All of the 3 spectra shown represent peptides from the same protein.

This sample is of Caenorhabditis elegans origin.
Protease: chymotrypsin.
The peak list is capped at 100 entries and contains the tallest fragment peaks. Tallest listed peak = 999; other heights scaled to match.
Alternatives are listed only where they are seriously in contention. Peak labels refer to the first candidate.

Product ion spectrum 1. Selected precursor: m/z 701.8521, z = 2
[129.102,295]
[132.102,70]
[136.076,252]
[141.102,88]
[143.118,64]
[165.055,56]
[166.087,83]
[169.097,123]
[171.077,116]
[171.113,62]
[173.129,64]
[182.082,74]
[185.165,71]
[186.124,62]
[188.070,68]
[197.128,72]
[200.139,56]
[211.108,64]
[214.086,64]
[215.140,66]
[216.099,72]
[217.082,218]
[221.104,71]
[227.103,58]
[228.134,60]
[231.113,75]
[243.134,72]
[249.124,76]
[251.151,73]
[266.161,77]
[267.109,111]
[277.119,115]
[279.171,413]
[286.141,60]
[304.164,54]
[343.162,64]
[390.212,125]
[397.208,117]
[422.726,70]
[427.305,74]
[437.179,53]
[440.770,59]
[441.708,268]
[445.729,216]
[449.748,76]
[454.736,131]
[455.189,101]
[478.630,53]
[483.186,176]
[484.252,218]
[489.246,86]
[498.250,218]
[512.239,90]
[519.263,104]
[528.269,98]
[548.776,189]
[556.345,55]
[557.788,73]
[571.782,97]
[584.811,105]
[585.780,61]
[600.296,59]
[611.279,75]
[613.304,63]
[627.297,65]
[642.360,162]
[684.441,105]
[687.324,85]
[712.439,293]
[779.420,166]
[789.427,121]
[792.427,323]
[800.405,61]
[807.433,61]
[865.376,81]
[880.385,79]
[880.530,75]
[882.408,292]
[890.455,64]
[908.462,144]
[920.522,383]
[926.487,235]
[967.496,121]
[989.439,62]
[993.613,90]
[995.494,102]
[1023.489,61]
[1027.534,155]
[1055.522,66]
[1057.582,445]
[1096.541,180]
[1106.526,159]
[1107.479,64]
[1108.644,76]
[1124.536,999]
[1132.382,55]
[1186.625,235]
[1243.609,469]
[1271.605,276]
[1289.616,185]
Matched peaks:
ion	m/z
y1+	132.102
y2+	279.171
y6+	792.427
y7+	920.522
y8+	1057.582
y9+	1186.625
b2+	217.082
b4+	483.186
b5+	611.279
b7+	882.408
b7++	441.708
b8+	995.494
b8++	498.250
b9+	1124.536
b10+	1271.605
y9-H2O++	584.811
b7-NH3+	865.376
b8-H2O++	489.246
b9-H2O+	1106.526
b10-H2O++	627.297
a4+	455.189
a8+	967.496
a9+	1096.541
a10+	1243.609
Proposed peptide: TDEHKRDLEFL
ID confidence: secure, 99%

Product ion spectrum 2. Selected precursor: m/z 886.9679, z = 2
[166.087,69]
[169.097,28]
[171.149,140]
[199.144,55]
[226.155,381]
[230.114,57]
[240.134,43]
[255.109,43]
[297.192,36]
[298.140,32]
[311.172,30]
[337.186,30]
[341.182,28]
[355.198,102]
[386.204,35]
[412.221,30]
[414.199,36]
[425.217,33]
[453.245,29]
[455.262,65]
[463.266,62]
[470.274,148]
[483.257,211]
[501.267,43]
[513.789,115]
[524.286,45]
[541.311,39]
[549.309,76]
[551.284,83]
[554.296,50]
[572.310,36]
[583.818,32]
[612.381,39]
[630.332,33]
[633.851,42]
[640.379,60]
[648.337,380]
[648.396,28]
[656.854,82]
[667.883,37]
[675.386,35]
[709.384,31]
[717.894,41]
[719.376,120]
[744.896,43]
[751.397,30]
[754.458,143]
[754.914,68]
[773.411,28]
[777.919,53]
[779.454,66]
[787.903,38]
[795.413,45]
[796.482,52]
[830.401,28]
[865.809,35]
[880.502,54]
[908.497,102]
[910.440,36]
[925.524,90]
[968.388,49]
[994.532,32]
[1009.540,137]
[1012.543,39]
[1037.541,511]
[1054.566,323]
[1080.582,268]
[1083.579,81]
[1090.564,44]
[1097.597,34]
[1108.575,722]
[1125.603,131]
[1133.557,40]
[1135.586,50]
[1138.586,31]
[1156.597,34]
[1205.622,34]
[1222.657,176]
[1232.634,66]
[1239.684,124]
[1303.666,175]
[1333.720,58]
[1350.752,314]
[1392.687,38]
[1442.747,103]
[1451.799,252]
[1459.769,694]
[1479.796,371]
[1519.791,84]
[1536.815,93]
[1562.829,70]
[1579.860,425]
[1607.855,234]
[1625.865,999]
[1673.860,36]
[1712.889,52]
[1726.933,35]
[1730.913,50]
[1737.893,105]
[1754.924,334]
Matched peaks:
ion	m/z
y1+	166.087
y5+	551.284
y6+	648.337
y7+	719.376
y10+	1133.557
y11+	1232.634
y12+	1303.666
y13+	1459.769
y14++	787.903
y15+	1673.860
b2+	199.144
b4+	470.274
b5+	541.311
b6+	640.379
b7+	796.482
b8+	925.524
b8++	463.266
b9+	1054.566
b10+	1125.603
b11+	1222.657
b12+	1350.752
b13+	1479.796
b14+	1536.815
b15+	1607.855
y6-H2O+	630.332
y8-H2O+	830.401
y13-NH3+	1442.747
b4-NH3+	453.245
b5-NH3+	524.286
b7-NH3+	779.454
b8-NH3+	908.497
b9-NH3+	1037.541
b10-NH3+	1108.575
b10-H2O++	554.296
b11-NH3+	1205.622
b12-NH3+	1333.720
b14-NH3+	1519.791
a2+	171.149
a6+	612.381
a13+	1451.799
a15+	1579.860
int. AP	169.097
int. PK	226.155
int. APK	297.192
int. EAP	298.140
int. PKE-H2O	337.186
int. PKE	355.198
int. KEGA	386.204
int. PKEG	412.221
int. PKEGA	483.257
Proposed peptide: VVDRAVREEAPKEGAF
ID confidence: secure, 99%

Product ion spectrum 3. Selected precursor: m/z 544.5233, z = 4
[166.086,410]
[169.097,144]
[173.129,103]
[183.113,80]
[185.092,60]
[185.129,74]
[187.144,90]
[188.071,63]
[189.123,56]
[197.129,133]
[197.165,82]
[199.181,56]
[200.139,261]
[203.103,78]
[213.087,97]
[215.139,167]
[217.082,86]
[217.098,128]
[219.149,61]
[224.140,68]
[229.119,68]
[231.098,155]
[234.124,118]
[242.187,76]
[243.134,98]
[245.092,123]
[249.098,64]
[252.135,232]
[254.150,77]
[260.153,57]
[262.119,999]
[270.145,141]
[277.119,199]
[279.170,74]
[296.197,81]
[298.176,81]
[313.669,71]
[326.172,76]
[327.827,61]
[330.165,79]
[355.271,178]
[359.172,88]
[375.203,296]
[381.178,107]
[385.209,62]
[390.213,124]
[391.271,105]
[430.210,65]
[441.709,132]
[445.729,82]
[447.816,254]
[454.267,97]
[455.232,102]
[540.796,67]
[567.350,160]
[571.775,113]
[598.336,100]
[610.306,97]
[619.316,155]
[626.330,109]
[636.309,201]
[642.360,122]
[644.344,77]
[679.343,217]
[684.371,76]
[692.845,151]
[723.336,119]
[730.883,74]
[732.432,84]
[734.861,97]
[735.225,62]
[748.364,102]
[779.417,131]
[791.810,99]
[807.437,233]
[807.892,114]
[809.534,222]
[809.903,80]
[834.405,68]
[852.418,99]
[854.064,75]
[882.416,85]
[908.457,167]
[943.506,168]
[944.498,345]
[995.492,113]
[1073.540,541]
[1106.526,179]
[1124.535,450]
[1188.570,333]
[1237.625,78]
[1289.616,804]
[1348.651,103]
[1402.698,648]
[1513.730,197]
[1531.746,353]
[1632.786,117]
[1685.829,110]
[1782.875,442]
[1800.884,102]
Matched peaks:
ion	m/z
y1+	166.086
y5+	679.343
y6+	807.437
y7+	944.498
y8+	1073.540
y9+	1188.570
y10+	1289.616
y11+	1402.698
y12+	1531.746
y13+	1632.786
y14++	852.418
y15+	1800.884
b2+	262.119
b3+	375.203
b6+	644.344
y2-H2O+	277.119
y10-H2O++	636.309
y11-H2O++	692.845
y12-H2O+	1513.730
y13-H2O++	807.892
y14-H2O+	1685.829
y15-H2O+	1782.875
b2-NH3+	245.092
b4-NH3+	455.232
b6-H2O+	626.330
a2+	234.124
int. PA	169.097
int. LT-CO	187.144
int. LT-H2O	197.129
int. TE-CO	203.103
int. TE-H2O	213.087
int. LT	215.139
int. TD	217.082
int. DL	229.119
int. TE	231.098
int. EL	243.134
int. PAT-H2O	252.135
int. PAT	270.145
int. LTD	330.165
Proposed peptide: FNLPATELTDEHKRDLEF
ID confidence: secure, 99%

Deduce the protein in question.
Fcf2 pre-rRNA processing C-terminal domain-containing protein (CELE_Y49F6B.2, Q9N4U1).

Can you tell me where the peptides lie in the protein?
VVDRAVREEAPKEGAF (48-63), FNLPATELTDEHKRDLEF (129-146), TDEHKRDLEFL (137-147).

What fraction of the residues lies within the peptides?
Of the 252 residues in the protein, the peptides cover 35, or 14%.